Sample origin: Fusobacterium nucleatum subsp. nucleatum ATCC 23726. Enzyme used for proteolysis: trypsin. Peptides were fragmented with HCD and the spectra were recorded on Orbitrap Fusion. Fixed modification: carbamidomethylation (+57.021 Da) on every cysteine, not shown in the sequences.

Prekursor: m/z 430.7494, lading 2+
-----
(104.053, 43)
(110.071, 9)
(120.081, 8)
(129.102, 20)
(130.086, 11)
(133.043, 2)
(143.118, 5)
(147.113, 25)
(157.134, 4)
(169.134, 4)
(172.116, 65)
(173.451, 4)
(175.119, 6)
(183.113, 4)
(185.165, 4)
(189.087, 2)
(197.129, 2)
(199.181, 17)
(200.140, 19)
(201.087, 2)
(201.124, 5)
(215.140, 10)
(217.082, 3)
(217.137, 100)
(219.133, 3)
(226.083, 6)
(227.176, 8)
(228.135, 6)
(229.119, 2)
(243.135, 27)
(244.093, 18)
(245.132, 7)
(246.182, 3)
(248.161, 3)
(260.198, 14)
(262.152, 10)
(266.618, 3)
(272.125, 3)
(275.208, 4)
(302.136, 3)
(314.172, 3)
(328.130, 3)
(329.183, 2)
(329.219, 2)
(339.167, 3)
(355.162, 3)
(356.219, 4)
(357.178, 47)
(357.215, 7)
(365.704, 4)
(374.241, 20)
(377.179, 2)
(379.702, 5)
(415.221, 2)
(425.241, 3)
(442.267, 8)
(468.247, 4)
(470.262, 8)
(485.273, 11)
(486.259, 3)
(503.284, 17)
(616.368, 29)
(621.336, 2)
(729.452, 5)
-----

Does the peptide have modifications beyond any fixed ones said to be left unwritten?
No modifications to list.

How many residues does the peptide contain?
7 residues.

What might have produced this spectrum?
- MIIENIK - 0.98

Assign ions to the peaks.
y1 at 147.113, y2 at 260.198, y3 at 374.241, y4 at 503.284, y5 at 616.368, y6 at 729.452, b2 at 245.132, y1-H2O at 129.102, y1-NH3 at 130.086, y3-NH3 at 357.215, y4-H2O at 485.273, y4-NH3 at 486.259, a2 at 217.137, int(II-CO) at 199.181, int(NI-CO) at 200.140, int(IE-CO) at 215.140, int(EN-H2O) at 226.083, int(II) at 227.176, int(NI) at 228.135, int(IE) at 243.135, int(EN) at 244.093, int(IEN-H2O) at 339.167, int(IIE) at 356.219, int(IEN) at 357.178, int(IIEN) at 470.262, immonium M at 104.053

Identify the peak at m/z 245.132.
The signal at m/z 245.132 corresponds to b2, namely the first 2 residues (MI), charge 1+.

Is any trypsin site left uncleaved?
No.